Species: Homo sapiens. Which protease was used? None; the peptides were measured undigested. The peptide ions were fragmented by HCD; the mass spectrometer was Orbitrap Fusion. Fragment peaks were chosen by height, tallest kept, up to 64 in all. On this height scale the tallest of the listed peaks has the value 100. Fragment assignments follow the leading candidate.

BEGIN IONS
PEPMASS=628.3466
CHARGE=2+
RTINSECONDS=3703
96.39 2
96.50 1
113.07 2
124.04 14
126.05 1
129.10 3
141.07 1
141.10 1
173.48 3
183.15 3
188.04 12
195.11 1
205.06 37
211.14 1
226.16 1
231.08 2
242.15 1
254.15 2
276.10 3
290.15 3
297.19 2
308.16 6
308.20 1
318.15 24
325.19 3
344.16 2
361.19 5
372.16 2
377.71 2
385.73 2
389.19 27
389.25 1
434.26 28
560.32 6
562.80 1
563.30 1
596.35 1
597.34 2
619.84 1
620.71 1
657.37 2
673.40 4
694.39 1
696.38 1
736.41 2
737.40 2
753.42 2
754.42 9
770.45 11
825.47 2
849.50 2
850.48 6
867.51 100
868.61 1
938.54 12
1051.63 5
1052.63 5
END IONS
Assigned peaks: 141.07 [b2-CH4SO] | 183.15 [int PL-CO] | 195.11 [int PP] | 205.06 [b2] | 211.14 [int PL] | 254.15 [b3-CH4SO] | 290.15 [a3] | 308.20 [int PPL] | 318.15 [b3] | 325.19 [b4-CH4SO] | 361.19 [a4] | 385.73 [y7 2+] | 389.19 [b4] | 389.25 [y3] | 434.26 [y8 2+] | 560.32 [y5] | 562.80 [b11 2+] | 563.30 [b11 2+ isotope] | 596.35 [prec-CH4SO 2+] | 673.40 [y6] | 696.38 [b7] | 753.42 [y7-NH3] | 770.45 [y7] | 849.50 [y8-H2O] | 850.48 [y8-NH3] | 867.51 [y8] | 938.54 [y9] | 1051.63 [y10] | 1052.63 [y10 isotope]
Sequences that fit:
1. GM[Oxidation]LAPPLGNTRL, 99%
Mods: oxidation on M2; Elemental formula: C54H94N16O16S; Calculated monoisotopic mass: 1254.6754 Da; Intensity explained: 78%; Protein match: Serine/threonine-protein phosphatase 6 regulatory subunit 1 (PPP6R1, Q9UPN7); Protein positions: 345-356; Neutral mass: 1254.679 Da; Order not shown by the fragments: G1-M2, G8-N9, T10-R11